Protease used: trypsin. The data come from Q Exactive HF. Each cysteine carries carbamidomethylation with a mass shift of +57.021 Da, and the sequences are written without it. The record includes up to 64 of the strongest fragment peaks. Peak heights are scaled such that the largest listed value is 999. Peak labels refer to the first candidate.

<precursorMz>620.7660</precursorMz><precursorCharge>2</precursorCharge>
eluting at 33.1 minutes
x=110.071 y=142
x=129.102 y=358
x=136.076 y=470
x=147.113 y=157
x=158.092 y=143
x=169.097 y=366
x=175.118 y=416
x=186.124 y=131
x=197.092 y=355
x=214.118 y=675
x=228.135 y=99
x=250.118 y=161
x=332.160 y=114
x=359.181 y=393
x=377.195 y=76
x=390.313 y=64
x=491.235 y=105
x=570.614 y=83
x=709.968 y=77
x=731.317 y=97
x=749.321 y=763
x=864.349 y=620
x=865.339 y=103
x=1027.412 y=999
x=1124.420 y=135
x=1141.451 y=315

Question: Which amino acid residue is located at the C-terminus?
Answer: It is arginine (R).

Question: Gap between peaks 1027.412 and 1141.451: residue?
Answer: With a residue mass of 114.043, asparagine (N) matches the gap of 114.039.

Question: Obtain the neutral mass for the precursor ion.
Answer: Computed: 1239.517 Da. Method: (m/z − 1.00728) × 2.

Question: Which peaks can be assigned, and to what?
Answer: {"175.118": "y1", "377.195": "y2", "491.235": "y3", "749.321": "y5", "1027.412": "y7", "1141.451": "y8", "214.118": "b2", "158.092": "y1-NH3", "359.181": "y2-H2O", "731.317": "y5-H2O", "1124.420": "y8-NH3", "197.092": "b2-NH3", "186.124": "a2", "136.076": "Imm-Y"}

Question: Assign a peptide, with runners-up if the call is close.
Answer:
- VNYDEENW[Oxidation]R: 0.90

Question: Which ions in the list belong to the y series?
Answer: y1, y2, y3, y5, y7 and y8.